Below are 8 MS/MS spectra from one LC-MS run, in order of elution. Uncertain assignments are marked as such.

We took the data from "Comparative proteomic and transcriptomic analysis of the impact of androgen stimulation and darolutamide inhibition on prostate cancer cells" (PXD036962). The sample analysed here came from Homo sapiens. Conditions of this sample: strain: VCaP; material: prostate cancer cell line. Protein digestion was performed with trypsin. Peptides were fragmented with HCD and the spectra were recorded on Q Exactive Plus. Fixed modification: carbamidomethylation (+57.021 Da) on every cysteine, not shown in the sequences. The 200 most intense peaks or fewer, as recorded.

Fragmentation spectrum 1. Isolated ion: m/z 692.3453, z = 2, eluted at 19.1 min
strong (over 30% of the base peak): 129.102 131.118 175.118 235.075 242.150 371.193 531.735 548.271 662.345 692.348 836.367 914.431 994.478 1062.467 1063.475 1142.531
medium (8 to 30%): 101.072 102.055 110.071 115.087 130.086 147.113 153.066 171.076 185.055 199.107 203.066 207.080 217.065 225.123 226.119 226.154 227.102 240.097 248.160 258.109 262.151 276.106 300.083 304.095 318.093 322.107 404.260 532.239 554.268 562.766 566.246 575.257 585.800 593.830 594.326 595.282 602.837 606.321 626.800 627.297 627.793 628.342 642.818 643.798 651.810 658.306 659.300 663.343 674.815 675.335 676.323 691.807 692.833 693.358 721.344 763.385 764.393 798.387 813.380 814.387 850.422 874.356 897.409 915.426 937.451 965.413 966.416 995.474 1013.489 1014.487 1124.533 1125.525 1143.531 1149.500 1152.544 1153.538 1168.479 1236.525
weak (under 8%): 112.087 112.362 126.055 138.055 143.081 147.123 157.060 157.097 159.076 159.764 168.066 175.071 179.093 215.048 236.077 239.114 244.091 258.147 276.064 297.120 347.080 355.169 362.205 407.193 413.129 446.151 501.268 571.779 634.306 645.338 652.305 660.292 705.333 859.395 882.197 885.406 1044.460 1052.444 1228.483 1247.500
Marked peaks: 101.07: Q immonium; 102.06: E immonium; 110.07: H immonium; 129.10: y1-H2O; 130.09: y1-NH3; 147.11: y1; 225.12: b2-NH3; 242.15: b2; 248.16: y2; 362.21: y3; 371.19: b3; 407.19: y7(2+); 548.27: y5; 562.77: y10-H2O(2+); 571.78: y10(2+); 626.80: y11-H2O(2+); 627.30: y11-NH3(2+); 627.79: y11-NH3(2+) 13C; 658.31: y6-H2O; 659.30: y6-NH3; 676.32: y6; 692.35: p(2+); 813.38: y7; 814.39: y7 13C; 897.41: y8-NH3; 914.43: y8; 1013.49: y9; 1014.49: y9 13C; 1124.53: y10-H2O; 1142.53: y10; 1143.53: y10 13C
Peptide: LQEVTHQGENTK [very high]
Mass error: -2.1 ppm
Organism: Homo sapiens

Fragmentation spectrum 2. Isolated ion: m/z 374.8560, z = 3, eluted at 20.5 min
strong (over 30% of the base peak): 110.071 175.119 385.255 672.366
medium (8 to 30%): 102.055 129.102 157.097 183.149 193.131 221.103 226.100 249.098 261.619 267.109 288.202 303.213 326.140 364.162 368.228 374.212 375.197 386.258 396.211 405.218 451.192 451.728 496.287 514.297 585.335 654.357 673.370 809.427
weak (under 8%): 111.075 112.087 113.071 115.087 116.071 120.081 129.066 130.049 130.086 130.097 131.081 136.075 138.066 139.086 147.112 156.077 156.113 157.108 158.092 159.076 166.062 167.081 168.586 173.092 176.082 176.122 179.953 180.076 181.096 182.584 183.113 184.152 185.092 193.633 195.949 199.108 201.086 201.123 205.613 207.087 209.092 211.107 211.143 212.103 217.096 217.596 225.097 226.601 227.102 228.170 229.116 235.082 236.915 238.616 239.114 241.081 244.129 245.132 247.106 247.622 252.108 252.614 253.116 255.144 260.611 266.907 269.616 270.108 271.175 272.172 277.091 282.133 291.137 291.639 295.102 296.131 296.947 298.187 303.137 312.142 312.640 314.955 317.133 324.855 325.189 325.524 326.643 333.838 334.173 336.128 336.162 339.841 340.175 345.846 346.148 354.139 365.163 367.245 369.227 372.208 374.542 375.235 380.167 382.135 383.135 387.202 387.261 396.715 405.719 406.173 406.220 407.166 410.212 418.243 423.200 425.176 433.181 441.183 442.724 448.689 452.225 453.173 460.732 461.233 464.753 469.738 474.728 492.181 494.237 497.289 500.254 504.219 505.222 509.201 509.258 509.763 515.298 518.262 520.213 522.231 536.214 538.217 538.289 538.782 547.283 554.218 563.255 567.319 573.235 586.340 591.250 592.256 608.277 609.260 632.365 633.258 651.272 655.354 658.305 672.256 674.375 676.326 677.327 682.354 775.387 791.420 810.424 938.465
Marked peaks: 102.06: E immonium; 110.07: H immonium; 111.08: H immonium 13C; 112.09: R-NH3 immonium; 131.08: SA-CO internal; 157.10: a2; 157.11: y1-H2O; 158.09: y1-NH3; 159.08: SA internal; 167.08: b2-H2O; 173.09: AE-CO internal; 175.12: y1; 176.12: y1 13C; 183.15: PI-CO internal; 184.15: PI-CO internal 13C; 185.09: b2; 193.13: y3(2+); 193.63: y3(2+) 13C; 199.11: PE-CO internal; 201.09: AE internal; 207.09: HS-H2O internal; 209.09: PE-H2O internal; 211.14: PI internal; 217.10: b4-H2O(2+); 217.60: b4-H2O(2+) 13C; 225.10: HS internal; 226.10: b4(2+); 226.60: b4(2+) 13C; 227.10: PE internal; 239.11: EH-CO internal; 249.10: EH-H2O internal; 260.61: b5-H2O(2+); 267.11: EH internal; 269.62: b5(2+); 271.18: y2-NH3; 288.20: y2; 296.13: b6-H2O(2+); 336.13: EHS-H2O internal; 345.85: y9(3+); 346.15: PEH-H2O internal; 354.14: EHS internal; 364.16: PEH internal; 365.16: PEH internal 13C; 367.25: y3-H2O; 368.23: y3-NH3; 385.26: y3; 386.26: y3 13C; 387.26: y3 13C2; 396.21: y7-H2O(2+); 396.72: y7-H2O(2+) 13C; 405.22: y7(2+); 405.72: y7(2+) 13C; 406.22: y7(2+) 13C2; 423.20: a4; 425.18: EHSA internal; 433.18: b4-H2O; 451.19: b4; 460.73: y8-H2O(2+); 461.23: y8-H2O(2+) 13C; 469.74: y8(2+); 474.73: b9(2+); 496.29: y4-H2O; 497.29: y4-H2O 13C; 509.26: y9-H2O(2+); 509.76: y9-H2O(2+) 13C; 514.30: y4; 515.30: y4 13C; 518.26: y9(2+); 520.21: b5-H2O; 522.23: PEHSA internal; 567.32: y5-H2O; 585.34: y5; 586.34: y5 13C; 591.25: b6-H2O; 592.26: b6-H2O 13C; 609.26: b6; 651.27: PEHSAE internal; 654.36: y6-H2O; 655.35: y6-H2O 13C; 672.37: y6; 673.37: y6 13C; 674.38: y6 13C2; 791.42: y7-H2O; 809.43: y7; 810.42: y7 13C; 938.47: y8
Peptide: SPEHSAEPIR [very high]
Mass error: -0.3 ppm
Organism: Homo sapiens

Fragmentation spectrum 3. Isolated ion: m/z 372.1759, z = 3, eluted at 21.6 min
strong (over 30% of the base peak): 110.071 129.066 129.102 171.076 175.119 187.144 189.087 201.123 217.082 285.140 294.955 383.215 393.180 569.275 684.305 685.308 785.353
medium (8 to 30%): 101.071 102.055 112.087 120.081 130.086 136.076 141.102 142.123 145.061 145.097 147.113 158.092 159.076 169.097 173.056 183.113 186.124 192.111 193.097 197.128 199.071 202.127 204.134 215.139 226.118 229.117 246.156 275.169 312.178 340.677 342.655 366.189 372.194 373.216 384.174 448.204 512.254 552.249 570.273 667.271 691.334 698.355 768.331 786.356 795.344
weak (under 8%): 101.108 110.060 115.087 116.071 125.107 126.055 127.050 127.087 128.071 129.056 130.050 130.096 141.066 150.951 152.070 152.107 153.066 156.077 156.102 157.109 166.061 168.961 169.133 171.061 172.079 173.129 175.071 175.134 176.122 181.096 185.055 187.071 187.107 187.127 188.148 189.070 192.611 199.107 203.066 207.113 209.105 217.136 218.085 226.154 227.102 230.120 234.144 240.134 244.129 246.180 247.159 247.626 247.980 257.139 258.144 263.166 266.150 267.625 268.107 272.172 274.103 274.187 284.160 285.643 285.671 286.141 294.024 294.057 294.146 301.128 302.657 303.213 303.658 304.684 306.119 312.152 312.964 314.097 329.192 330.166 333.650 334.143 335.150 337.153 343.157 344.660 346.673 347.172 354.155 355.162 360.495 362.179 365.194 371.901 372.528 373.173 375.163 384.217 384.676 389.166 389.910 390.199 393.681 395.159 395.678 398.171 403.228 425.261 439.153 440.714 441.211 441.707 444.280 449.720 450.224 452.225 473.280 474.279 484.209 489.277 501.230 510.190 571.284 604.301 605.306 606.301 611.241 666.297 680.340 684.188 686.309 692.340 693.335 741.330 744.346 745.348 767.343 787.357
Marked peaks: 112.09: R-NH3 immonium; 136.08: Y immonium; 157.11: y1-H2O; 158.09: y1-NH3; 175.12: y1; 176.12: y1 13C; 189.09: a2; 199.07: b2-H2O; 217.08: b2; 218.09: b2 13C; 312.15: b3-H2O; 330.17: b3; 384.17: y6-H2O(2+); 384.68: y6-H2O(2+) 13C; 393.18: y6(2+); 393.68: y6(2+) 13C; 440.71: y7-H2O(2+); 441.21: y7-H2O(2+) 13C; 449.72: y7(2+); 450.22: y7(2+) 13C; 693.34: b6; 767.34: y6-H2O; 768.33: y6-NH3; 785.35: y6; 786.36: y6 13C; 787.36: y6 13C2
Peptide: TDLSYLCSR [low]

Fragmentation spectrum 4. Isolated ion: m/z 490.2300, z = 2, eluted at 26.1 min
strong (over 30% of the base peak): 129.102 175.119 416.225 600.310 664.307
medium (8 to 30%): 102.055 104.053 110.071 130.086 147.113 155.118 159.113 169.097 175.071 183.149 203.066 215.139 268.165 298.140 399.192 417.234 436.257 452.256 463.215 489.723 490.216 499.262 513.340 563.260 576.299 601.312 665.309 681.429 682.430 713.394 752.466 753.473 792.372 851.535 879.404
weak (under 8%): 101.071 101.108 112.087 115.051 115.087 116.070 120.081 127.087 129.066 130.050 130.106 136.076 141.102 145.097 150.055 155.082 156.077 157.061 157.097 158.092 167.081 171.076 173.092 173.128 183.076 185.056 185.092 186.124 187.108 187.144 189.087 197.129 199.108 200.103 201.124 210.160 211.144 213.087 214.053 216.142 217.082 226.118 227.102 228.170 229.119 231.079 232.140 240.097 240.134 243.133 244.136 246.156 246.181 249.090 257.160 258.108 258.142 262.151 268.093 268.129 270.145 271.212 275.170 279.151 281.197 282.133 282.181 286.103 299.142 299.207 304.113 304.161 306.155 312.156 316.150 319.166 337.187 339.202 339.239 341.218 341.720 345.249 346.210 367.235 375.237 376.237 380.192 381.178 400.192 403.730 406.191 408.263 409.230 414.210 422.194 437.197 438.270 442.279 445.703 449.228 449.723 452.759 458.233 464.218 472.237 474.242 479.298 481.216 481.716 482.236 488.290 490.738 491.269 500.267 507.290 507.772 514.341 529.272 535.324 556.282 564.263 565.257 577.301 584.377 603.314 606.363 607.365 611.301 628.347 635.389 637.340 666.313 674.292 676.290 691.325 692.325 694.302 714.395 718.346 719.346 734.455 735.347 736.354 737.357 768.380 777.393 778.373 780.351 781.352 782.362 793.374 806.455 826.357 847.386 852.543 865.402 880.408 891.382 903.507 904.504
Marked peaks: 104.05: M immonium; 112.09: R-NH3 immonium; 158.09: y1-NH3; 175.07: a2; 175.12: y1; 185.06: b2-H2O; 200.10: y4-NH3(2+); 203.07: b2; 262.15: y2; 282.13: y5(2+); 298.14: b3-H2O; 299.14: b3-H2O 13C; 316.15: b3; 380.19: y7-H2O(2+); 416.23: y4; 458.23: p-CH4SO(2+); 499.26: y5-CH4SO; 500.27: y5-CH4SO 13C; 563.26: y5; 564.26: y5 13C; 600.31: y6-CH4SO; 601.31: y6-CH4SO 13C; 664.31: y6; 665.31: y6 13C; 666.31: y6 13C2; 713.39: y7-CH4SO; 714.40: y7-CH4SO 13C; 777.39: y7
Peptide: DSLTM[Oxidation]PGSR [very high]
Mass error: +1.4 ppm
Organism: Homo sapiens
Likely interfering peptide: KVAPAPAVVK, charge 2, m/z 490.32; its peaks: 147.11: y1; 228.17: b2; 246.18: y2; 299.21: b3; 345.25: y3; 513.34: y5; 584.38: y6; 635.39: b7; 681.43: y7; 734.46: b8; 752.47: y8; 851.54: y9

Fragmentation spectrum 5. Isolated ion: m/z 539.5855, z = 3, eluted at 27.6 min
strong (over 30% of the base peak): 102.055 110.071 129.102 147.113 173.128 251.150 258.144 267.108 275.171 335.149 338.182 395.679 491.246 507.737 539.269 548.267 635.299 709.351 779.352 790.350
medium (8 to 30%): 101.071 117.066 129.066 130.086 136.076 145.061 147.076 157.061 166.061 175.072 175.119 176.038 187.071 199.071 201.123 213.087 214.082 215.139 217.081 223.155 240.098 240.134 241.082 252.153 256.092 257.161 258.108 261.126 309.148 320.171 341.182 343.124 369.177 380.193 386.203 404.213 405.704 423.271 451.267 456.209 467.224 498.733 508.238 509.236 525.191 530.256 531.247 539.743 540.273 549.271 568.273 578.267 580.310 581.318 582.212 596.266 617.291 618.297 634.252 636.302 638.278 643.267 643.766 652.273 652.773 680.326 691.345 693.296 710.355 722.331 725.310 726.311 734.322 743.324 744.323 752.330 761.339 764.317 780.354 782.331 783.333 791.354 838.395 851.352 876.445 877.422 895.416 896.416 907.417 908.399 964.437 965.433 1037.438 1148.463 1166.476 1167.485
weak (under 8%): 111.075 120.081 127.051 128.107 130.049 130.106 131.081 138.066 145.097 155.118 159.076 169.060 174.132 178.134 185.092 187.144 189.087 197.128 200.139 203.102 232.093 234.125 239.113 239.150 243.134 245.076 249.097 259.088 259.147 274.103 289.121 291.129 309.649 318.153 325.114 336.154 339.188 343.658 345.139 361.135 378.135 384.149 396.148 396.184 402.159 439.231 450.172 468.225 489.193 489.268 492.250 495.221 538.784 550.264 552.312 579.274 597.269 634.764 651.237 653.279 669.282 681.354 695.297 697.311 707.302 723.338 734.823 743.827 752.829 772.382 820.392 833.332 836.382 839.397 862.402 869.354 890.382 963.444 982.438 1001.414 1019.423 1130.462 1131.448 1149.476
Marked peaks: 101.07: Q immonium; 102.06: E immonium; 110.07: H immonium; 111.08: H immonium 13C; 117.07: GS-CO internal; 127.05: GS-H2O internal; 129.10: y1-H2O; 130.09: y1-NH3; 130.11: y1-H2O 13C; 145.06: GS internal; 147.08: SS-CO internal; 147.11: y1; 157.06: SS-H2O internal; 159.08: EG-CO internal; 169.06: EG-H2O internal; 173.13: a2; 174.13: a2 13C; 175.07: SS internal; 187.07: EG internal; 189.09: SE-CO internal; 199.07: SE-H2O internal; 201.12: b2; 214.08: GSS-H2O internal; 217.08: SE internal; 223.16: LH-CO internal; 232.09: GSS internal; 239.11: HE-CO internal; 240.10: EQ-H2O internal; 249.10: HE-H2O internal; 251.15: LH internal; 252.15: LH internal 13C; 256.09: EGS-H2O internal; 257.16: y2-H2O; 258.11: EQ internal; 258.14: y2-NH3; 259.15: y2-NH3 13C; 267.11: HE internal; 274.10: EGS internal; 275.17: y2; 309.15: y6-H2O(2+); 309.65: y6-H2O(2+) 13C; 318.15: y6(2+); 320.17: SLH-H2O internal; 338.18: SLH internal; 339.19: SLH internal 13C; 345.14: SEQ internal; 361.14: EGSS internal; 380.19: LHE internal; 386.20: y3-H2O; 396.15: HEE internal; 402.16: GSEQ internal; 404.21: y3; 423.27: a4; 451.27: b4; 467.22: SLHE internal; 468.23: SLHE internal 13C; 491.25: y4; 492.25: y4 13C; 509.24: LHEE internal; 525.19: HEEE internal; 530.26: y5-H2O; 548.27: y5; 549.27: y5 13C; 552.31: a5; 580.31: b5; 581.32: b5 13C; 617.29: y6-H2O; 635.30: y6; 636.30: y6 13C; 643.27: y12-H2O(2+); 643.77: y12-H2O(2+) 13C; 652.27: y12(2+); 652.77: y12(2+) 13C; 653.28: y12(2+) 13C2; 681.35: a6; 691.35: b6-H2O; 709.35: b6; 710.36: b6 13C; 722.33: y7; 723.34: y7 13C; 743.32: y14-H2O(2+); 743.83: y14-H2O(2+) 13C; 752.33: y14(2+); 752.83: y14(2+) 13C; 761.34: y8-H2O; 779.35: y8; 780.35: y8 13C; 838.40: b7; 839.40: b7 13C; 890.38: y9-H2O; 895.42: b8; 896.42: b8 13C; 908.40: y9; 964.44: b9-H2O; 965.43: b9-H2O 13C; 1019.42: y10-H2O; 1037.44: y10; 1148.46: y11-H2O; 1149.48: y11-H2O 13C; 1166.48: y11; 1167.49: y11 13C
Peptide: LSLHEEEGSSGSEQK [very high]
Mass error: +1.3 ppm
Organism: Homo sapiens

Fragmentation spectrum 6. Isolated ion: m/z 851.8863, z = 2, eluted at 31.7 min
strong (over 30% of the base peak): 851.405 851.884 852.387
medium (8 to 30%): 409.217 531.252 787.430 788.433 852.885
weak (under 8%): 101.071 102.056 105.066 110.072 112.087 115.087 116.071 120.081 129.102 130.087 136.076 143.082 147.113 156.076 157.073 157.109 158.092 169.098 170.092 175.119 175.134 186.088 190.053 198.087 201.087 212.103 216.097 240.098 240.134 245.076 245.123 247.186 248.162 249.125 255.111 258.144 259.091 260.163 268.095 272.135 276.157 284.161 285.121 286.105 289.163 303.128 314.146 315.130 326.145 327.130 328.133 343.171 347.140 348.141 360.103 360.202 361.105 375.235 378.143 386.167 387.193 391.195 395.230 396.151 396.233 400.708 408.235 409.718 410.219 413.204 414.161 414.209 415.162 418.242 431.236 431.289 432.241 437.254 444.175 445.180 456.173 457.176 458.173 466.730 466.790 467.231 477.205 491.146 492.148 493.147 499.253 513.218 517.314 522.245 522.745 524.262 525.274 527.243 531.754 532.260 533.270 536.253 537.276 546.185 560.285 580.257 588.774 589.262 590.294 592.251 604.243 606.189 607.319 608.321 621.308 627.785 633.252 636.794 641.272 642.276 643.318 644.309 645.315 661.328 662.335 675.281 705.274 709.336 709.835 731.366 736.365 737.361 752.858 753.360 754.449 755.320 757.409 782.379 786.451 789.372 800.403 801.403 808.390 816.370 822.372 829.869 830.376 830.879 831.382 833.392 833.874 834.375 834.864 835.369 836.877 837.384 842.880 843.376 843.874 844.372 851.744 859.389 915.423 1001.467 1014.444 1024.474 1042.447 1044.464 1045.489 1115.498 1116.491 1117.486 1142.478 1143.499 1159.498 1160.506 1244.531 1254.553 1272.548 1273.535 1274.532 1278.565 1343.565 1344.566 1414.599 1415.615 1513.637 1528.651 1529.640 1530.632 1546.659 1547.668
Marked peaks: 101.07: Q immonium; 102.06: E immonium; 112.09: R-NH3 immonium; 115.09: AA-CO internal; 143.08: AA internal; 157.11: y1-H2O; 158.09: y1-NH3; 175.12: y1; 186.09: AN internal; 198.09: SQ-H2O internal; 201.09: EA internal; 216.10: SQ internal; 245.08: DE internal; 268.10: b3-H2O; 272.14: y2-NH3; 285.12: SSQ-H2O internal; 286.11: b3; 289.16: y2; 303.13: SSQ internal; 343.17: y3-NH3; 360.10: DED internal; 360.20: y3; 386.17: a4; 396.15: b4-H2O; 400.71: y7-NH3(2+); 409.22: y7(2+); 409.72: y7(2+) 13C; 410.22: y7(2+) 13C2; 414.16: b4; 414.21: y4-NH3; 415.16: b4 13C; 431.24: y4; 432.24: y4 13C; 466.73: y8(2+); 467.23: y8(2+) 13C; 499.25: a5; 513.22: b9-NH3(2+); 522.25: y9-H2O(2+); 522.75: y9-NH3(2+); 527.24: b5; 531.25: y9(2+); 531.75: y9(2+) 13C; 532.26: y9(2+) 13C2; 560.29: y5; 580.26: y10-NH3(2+); 588.77: y10(2+); 636.79: y11-NH3(2+); 642.28: b6; 643.32: y6-H2O; 644.31: y6-NH3; 645.32: y11(2+); 661.33: y6; 662.34: y6 13C; 709.34: y12(2+); 709.84: y12(2+) 13C; 752.86: y13(2+); 753.36: y13(2+) 13C; 800.40: y7-NH3; 801.40: y7-NH3 13C; 842.88: p-H2O(2+); 843.38: p-NH3(2+); 843.87: p-NH3(2+) 13C; 844.37: p-NH3(2+) 13C2; 851.88: p(2+); 852.39: p(2+) 13C; 852.89: p(2+) 13C2; 915.42: y8-NH3; 1014.44: a9; 1042.45: b9; 1044.46: y9-NH3; 1115.50: a10; 1143.50: b10; 1159.50: y10-NH3; 1160.51: y10-NH3 13C; 1244.53: a11; 1272.55: b11; 1343.57: b12; 1344.57: b12 13C; 1414.60: b13; 1415.62: b13 13C; 1528.65: b14
Peptide: [Gln->pyro-Glu]-QSSQLDEDRTEAANR [very high]
Mass error: +1.5 ppm
Organism: Homo sapiens

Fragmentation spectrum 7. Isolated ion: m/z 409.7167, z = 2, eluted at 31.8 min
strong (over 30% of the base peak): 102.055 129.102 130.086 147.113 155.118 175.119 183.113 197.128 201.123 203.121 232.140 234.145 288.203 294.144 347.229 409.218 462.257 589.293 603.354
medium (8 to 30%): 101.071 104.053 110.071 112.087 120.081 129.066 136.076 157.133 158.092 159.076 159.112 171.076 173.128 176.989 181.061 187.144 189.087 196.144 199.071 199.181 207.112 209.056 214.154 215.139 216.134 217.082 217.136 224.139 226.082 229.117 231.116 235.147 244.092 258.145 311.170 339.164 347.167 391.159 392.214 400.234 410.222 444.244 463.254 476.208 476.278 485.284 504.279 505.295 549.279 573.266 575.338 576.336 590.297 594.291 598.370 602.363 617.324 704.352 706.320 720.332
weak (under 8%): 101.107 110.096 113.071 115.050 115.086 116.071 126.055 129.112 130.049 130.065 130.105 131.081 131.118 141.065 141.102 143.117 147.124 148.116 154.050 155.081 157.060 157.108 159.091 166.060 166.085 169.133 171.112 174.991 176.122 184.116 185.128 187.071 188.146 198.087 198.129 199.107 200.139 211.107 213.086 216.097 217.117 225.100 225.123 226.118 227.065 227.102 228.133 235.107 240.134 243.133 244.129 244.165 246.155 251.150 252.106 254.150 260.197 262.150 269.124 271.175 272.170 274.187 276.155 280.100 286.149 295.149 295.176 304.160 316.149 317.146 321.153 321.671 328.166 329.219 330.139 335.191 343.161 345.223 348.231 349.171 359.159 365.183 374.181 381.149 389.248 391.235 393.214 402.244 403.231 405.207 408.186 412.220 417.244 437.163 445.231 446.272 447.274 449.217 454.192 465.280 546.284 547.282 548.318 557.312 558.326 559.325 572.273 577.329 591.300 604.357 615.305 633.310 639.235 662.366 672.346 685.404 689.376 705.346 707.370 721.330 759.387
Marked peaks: 101.11: K immonium; 102.06: a1; 129.10: y1-H2O; 130.09: y1-NH3; 147.11: y1; 148.12: y1 13C; 216.10: a2; 216.13: y2-H2O; 217.12: y2-NH3; 217.14: y2-H2O 13C; 226.08: b2-H2O; 227.07: b2-NH3; 234.15: y2; 235.15: y2 13C; 244.09: b2; 316.15: DLS internal; 329.22: y3-H2O; 339.16: b3-H2O; 343.16: NID internal; 347.23: y3; 348.23: y3 13C; 444.24: y4-H2O; 445.23: y4-NH3; 454.19: b4-H2O; 462.26: y4; 575.34: y5; 689.38: y6
Peptide: ENIDLSK [moderate] or ENLDLSK [very low]
Likely interfering peptide: NHEEEISTLR, charge 3, m/z 409.87; its peaks: 175.12: y1; 252.11: b2; 288.20: y2; 381.15: b3; 389.25: y3; 476.28: y4; 639.24: b5

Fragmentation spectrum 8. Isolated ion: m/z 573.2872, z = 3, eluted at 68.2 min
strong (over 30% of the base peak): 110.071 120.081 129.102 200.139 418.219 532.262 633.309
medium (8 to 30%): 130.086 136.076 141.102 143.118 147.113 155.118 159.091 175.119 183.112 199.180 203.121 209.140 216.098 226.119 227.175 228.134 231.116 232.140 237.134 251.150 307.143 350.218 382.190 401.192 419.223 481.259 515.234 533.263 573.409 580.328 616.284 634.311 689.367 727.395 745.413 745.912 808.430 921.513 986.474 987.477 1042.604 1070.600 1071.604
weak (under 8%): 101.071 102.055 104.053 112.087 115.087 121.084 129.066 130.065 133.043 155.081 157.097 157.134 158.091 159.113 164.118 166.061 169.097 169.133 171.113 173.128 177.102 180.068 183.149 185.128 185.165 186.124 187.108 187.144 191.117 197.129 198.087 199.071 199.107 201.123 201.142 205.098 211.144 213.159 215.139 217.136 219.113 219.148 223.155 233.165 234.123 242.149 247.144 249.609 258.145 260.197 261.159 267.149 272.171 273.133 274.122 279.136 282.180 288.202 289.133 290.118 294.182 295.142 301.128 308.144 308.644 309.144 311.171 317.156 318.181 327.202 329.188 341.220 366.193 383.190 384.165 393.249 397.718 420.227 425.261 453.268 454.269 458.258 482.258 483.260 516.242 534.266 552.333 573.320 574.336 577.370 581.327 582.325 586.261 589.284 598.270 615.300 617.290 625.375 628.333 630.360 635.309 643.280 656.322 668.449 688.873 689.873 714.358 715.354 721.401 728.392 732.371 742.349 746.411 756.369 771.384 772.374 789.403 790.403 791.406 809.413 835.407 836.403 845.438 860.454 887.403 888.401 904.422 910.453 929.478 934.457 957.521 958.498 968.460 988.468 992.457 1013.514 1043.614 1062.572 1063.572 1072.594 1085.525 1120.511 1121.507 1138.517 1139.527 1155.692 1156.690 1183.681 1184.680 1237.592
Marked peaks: 104.05: M immonium; 110.07: H immonium; 112.09: R-NH3 immonium; 120.08: F immonium; 121.08: F immonium 13C; 129.10: GV-CO internal; 157.10: GV internal; 158.09: y1-NH3; 159.09: W immonium; 173.13: VT-CO internal; 175.12: y1; 183.11: VT-H2O internal; 198.09: TN-H2O internal; 201.12: VT internal; 203.12: a2; 209.14: HV-CO internal; 216.10: TN internal; 219.15: VF-CO internal; 223.16: IH-CO internal; 231.12: b2; 232.14: y2; 237.13: HV internal; 247.14: VF internal; 251.15: IH internal; 258.15: GVT internal; 273.13: NW-CO internal; 301.13: NW internal; 308.64: y5-NH3(2+); 309.14: y5-NH3(2+) 13C; 317.16: y5(2+); 350.22: IHV internal; 382.19: MIH internal; 383.19: MIH internal 13C; 401.19: y3-NH3; 418.22: y3; 419.22: y3 13C; 481.26: b4; 515.23: y4-NH3; 532.26: y4; 533.26: y4 13C; 534.27: y4 13C2; 552.33: a5; 580.33: b5; 581.33: b5 13C; 582.33: b5 13C2; 615.30: y5-H2O; 616.28: y5-NH3; 617.29: y5-NH3 13C; 633.31: y5; 634.31: y5 13C; 635.31: y5 13C2; 715.35: y6-NH3; 727.40: b6; 728.39: b6 13C; 732.37: y6; 771.38: y7-H2O; 772.37: b14(2+); 789.40: y7; 790.40: y7 13C; 791.41: y7 13C2; 887.40: y8-NH3; 888.40: y8-NH3 13C; 904.42: y8; 968.46: b9-H2O; 986.47: b9; 987.48: b9 13C; 1120.51: y10-H2O; 1121.51: y10-NH3; 1138.52: y10; 1139.53: y10 13C; 1237.59: y11
Peptide: VMIHVFSDGVTNWGR [very high]
Mass error: -0.5 ppm
Organism: Homo sapiens